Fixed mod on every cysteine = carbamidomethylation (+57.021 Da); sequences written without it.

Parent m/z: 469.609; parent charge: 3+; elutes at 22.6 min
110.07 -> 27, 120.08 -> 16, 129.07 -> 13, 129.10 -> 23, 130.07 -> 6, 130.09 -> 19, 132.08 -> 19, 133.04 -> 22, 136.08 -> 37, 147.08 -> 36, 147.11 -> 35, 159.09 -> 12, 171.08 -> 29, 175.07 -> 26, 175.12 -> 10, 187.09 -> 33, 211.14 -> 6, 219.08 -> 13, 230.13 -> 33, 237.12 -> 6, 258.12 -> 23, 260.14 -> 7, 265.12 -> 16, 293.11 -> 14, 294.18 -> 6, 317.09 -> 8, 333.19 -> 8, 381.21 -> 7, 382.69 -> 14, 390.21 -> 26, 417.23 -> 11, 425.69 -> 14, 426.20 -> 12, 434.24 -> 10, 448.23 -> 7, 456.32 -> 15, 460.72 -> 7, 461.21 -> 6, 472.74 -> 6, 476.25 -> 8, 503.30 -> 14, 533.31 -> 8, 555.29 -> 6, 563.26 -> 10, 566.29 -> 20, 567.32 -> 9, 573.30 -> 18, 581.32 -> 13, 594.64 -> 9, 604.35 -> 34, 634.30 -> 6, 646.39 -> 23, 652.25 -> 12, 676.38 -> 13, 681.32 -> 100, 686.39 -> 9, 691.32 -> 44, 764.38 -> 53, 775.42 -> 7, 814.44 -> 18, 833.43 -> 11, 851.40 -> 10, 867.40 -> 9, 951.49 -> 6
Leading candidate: RLDTSIQHPLVK
How sure: near certain
Next best: none
Mods: none; Monoisotopic mass: 1405.8041 Da; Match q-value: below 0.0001; From protein: Sacsin (Sacs, Q9JLC8); Position in protein: 856-867; Organism: Mus musculus; Measured neutral mass: 1405.805 Da
Fragment assignments: 147.11 -> y1 | 110.07 -> imm(H) | 129.10 -> y1-H2O | 130.09 -> y1-NH3 | 814.44 -> b7 | 573.30 -> b5 | 456.32 -> y4 | 581.32 -> b10++ | 686.39 -> b6 | 476.25 -> b8++ | 951.49 -> b8 | 555.29 -> b5-H2O

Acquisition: The sample analysed here came from Mus musculus. enzyme=trypsin. Instrument used: Orbitrap Exploris 480. Fragmentation used: HCD.